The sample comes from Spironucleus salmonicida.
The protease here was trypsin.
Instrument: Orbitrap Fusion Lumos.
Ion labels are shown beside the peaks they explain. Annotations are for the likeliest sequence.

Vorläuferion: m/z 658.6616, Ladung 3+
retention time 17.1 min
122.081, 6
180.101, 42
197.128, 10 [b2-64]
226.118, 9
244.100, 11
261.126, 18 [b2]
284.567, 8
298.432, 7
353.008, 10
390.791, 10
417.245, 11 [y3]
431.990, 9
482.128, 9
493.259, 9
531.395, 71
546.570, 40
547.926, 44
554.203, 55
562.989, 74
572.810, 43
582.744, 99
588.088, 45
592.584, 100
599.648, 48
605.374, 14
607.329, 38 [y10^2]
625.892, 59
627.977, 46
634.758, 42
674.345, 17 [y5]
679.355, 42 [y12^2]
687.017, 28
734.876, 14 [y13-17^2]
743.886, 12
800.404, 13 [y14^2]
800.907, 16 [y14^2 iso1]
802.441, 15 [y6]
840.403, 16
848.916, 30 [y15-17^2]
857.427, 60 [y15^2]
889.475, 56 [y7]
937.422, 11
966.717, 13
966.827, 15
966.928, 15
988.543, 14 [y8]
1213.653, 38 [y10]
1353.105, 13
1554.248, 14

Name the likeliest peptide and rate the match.
LM(+15.99)NNQGSPQVSKQELER
Assignment confidence: 0.99

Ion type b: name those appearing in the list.
b2.